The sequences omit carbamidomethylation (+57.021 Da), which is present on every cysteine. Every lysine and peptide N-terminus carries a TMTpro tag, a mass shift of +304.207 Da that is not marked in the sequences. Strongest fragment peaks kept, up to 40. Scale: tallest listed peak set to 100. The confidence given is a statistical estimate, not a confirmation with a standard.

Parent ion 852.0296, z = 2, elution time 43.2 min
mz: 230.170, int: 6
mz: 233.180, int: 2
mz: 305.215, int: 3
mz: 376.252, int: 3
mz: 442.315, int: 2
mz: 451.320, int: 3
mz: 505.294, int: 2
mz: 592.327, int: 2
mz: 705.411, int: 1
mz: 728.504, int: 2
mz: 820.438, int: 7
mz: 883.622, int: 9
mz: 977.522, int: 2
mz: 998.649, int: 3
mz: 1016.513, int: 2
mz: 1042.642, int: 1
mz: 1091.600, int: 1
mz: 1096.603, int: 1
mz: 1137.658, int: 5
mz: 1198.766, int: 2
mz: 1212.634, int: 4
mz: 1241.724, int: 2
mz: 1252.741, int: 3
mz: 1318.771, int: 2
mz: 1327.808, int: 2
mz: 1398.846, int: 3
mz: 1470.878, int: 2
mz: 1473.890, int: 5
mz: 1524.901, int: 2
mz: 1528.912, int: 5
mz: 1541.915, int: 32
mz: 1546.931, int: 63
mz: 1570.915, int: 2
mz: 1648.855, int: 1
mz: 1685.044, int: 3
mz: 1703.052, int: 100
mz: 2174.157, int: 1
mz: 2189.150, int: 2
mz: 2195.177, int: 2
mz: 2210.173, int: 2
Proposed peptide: AESIDKK
Posterior probability: 90%
Modifications: only the fixed ones
Explained intensity: 47%
Bond coverage: 6 of 6
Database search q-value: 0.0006
Neutral mass: 1702.045 Da
Residues the ladder does not order: none
Labelled peaks: 305.22 -> whole tag, 376.25 -> b1, 451.32 -> y1, 505.29 -> b2, 592.33 -> b3, 705.41 -> b4, 820.44 -> b5, 883.62 -> y2, 998.65 -> y3, 1198.77 -> y5, 1252.74 -> b6, 1327.81 -> y6, 1703.05 -> parent

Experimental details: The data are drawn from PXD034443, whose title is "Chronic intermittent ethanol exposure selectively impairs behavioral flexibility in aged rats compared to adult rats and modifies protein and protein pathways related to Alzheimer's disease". The sample material stems from Rattus norvegicus. Conditions of this sample: material: hippocampus; time: young adult (8 weeks old at start); tmt mix: ethanol gavage and water gavage rats; fraction: 4. The digestion used trypsin. Spectra from Q Exactive HF.